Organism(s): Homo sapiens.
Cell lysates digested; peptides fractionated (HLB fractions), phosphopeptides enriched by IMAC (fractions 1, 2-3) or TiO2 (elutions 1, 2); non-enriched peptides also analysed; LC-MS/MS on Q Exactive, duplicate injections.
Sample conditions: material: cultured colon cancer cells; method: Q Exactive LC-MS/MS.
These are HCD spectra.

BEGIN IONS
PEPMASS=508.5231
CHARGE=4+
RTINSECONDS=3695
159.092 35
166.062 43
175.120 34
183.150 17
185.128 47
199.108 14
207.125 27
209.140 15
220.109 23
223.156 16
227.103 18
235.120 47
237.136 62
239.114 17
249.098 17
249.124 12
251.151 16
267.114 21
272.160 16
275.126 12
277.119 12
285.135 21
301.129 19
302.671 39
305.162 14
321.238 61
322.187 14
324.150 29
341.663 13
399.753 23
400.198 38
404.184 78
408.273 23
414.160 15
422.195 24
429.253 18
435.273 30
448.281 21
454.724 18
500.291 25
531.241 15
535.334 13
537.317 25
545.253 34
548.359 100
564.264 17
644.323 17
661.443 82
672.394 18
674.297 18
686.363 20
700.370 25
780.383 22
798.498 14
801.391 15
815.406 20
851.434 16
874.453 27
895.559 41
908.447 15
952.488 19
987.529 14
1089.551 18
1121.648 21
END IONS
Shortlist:
  VHYMIHEPEPHILLFR (confidence 99%)
Molecular formula: C96H143N25O22S; Calculated monoisotopic mass: 2030.0560 Da; Intensity explained: 34%; Backbone bonds with an ion: 12 of 15
Matched peaks: 175.120 -> y1; 209.140 -> a2; 237.136 -> b2; 305.162 -> y2-NH3; 322.187 -> y2; 399.753 -> y6^2; 400.198 -> b3; 435.273 -> y3; 448.281 -> y7^2; 531.241 -> b4; 545.253 -> internal HYMI; 548.359 -> y4; 644.323 -> b5; 661.443 -> y5; 798.498 -> y6; 895.559 -> y7; 1121.648 -> y9